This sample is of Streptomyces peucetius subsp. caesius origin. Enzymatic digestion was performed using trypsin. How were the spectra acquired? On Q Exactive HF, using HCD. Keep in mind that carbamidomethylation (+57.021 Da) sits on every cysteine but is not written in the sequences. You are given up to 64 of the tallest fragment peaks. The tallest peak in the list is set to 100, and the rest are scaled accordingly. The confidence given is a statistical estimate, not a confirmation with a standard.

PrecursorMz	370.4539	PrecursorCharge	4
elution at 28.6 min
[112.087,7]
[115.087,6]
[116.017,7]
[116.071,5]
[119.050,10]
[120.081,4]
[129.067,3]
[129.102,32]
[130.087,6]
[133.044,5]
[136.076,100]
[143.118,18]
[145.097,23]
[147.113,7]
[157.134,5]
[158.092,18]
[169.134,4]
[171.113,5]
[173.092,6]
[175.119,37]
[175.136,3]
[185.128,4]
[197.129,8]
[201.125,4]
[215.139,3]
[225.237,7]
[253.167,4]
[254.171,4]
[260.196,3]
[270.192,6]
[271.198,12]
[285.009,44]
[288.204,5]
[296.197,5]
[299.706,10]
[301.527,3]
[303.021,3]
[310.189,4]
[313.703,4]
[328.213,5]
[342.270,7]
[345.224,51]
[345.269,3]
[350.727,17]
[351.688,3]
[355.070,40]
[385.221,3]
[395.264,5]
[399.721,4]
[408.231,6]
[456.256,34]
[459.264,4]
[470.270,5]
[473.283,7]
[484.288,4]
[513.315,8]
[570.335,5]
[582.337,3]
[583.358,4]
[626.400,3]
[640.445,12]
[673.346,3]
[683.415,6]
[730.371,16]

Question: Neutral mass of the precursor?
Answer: 1477.786 Da = 4 × (m/z − 1.00728).

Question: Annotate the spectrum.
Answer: [(136.08, "imm(Y)"), (345.22, "y3"), (175.12, "y1"), (456.26, "y4-NH3"), (158.09, "y1-NH3"), (513.32, "b4"), (112.09, "imm(R-NH3)"), (473.28, "y4"), (270.19, "y2-H2O"), (683.42, "b6"), (133.04, "imm(C(cam))"), (288.20, "y2"), (313.70, "b5^2+"), (626.40, "b5")]

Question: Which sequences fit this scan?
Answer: RKVEIGCYQGLR - secure